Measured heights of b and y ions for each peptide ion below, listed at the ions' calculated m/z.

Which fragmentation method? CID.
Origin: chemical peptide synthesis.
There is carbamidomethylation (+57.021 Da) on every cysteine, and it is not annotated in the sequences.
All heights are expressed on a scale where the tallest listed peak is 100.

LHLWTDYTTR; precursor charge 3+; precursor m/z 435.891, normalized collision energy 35
[383.698]=100 <b6++>
[465.229]=86 <b7++>
[377.214]=71 <y3>
[540.278]=64 <y4>
[270.642]=46 <y4++>
[276.167]=41 <y2>
[766.388]=31 <b6>
[326.184]=20 <b5++>
[378.680]=19 <y6++>
[328.156]=17 <y5++>
[651.361]=14 <b5>
[655.305]=13 <y5>
[550.314]=12 <b4>
[515.753]=11 <b8++>
[251.150]=9 <b2>
[364.234]=6 <b3>
[929.452]=4 <b7>
[471.719]=4 <y7++>
[189.111]=4 <y3++>
[175.119]=2 <y1>
[528.261]=2 <y8++>
[566.277]=1 <b9++>
[756.352]=1 <y6>

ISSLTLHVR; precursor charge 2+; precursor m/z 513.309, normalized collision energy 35
[456.767]=100 <y8++>
[413.251]=94 <y7++>
[625.378]=91 <y5>
[825.494]=55 <y7>
[411.246]=46 <y3>
[524.330]=41 <y4>
[738.462]=25 <y6>
[912.526]=23 <y8>
[274.187]=16 <y2>
[851.499]=12 <b8>
[201.123]=11 <b2>
[752.430]=11 <b7>
[369.735]=10 <y6++>
[175.119]=7 <y1>
[313.193]=7 <y5++>
[288.155]=4 <b3>
[502.287]=4 <b5>
[615.371]=4 <b6>
[401.239]=2 <b4>
[262.669]=1 <y4++>
[426.253]=1 <b8++>

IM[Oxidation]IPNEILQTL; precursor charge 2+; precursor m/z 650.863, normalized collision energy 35
[585.307]=100 <b5>
[374.211]=30 <b3>
[927.515]=25 <y8>
[827.433]=24 <b7>
[587.376]=16 <y5>
[474.292]=16 <y4>
[714.349]=14 <b6>
[1068.576]=12 <b9>
[940.517]=11 <b8>
[233.150]=10 <y2>
[261.127]=10 <b2>
[471.264]=9 <b4>
[830.462]=1 <y7>

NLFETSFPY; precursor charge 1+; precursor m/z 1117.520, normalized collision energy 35
[839.393]=100 <b7>
[936.446]=13 <b8>
[692.325]=13 <b6>
[605.293]=7 <b5>
[743.325]=4 <y6>
[504.245]=3 <b4>
[426.202]=3 <y3>
[890.393]=3 <y7>
[614.282]=2 <y5>
[375.203]=2 <b3>
[1003.477]=1 <y8>
[513.234]=1 <y4>